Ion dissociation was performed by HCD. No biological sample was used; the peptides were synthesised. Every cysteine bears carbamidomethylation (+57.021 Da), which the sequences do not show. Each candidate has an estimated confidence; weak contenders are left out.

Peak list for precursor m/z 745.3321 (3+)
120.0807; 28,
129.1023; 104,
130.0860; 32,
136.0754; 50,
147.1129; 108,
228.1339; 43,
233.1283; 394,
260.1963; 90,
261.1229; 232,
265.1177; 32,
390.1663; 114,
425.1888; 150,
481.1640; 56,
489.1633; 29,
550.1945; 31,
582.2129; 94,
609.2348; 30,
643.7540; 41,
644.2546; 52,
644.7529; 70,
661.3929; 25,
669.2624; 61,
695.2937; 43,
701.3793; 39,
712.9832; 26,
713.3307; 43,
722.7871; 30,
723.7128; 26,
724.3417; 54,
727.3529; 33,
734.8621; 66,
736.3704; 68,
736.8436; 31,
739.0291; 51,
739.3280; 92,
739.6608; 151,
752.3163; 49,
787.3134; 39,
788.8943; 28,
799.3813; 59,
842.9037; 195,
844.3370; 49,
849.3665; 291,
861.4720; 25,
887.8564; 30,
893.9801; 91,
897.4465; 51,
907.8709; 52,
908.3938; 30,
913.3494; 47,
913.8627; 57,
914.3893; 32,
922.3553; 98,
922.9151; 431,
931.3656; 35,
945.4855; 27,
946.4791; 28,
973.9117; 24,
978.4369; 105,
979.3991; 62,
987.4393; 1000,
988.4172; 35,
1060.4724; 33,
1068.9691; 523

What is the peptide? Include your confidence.
PYECSECGRSFAENSSLIK - 0.99

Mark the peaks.
120.0807 (imm(F)) | 129.1023 (y1-H2O+) | 130.0860 (y1-NH3+) | 136.0754 (imm(Y)) | 147.1129 (y1+) | 233.1283 (a2+) | 260.1963 (y2+) | 261.1229 (b2+) | 390.1663 (b3+) | 550.1945 (b4+) | 661.3929 (y6+) | 712.9832 (y18+++) | 722.7871 (b12++) | 734.8621 (y13++) | 739.3280 (p-H2O+++) | 739.6608 (p-NH3+++) | 787.3134 (b13++) | 799.3813 (y14++) | 842.9037 (y15++) | 844.3370 (b14++) | 861.4720 (y8+) | 887.8564 (b15++) | 914.3893 (y16-NH3++) | 922.3553 (b16-H2O++) | 922.9151 (y16++) | 931.3656 (b16++) | 978.4369 (y17-H2O++) | 979.3991 (b17-NH3++) | 987.4393 (y17++) | 1060.4724 (y18-NH3++) | 1068.9691 (y18++)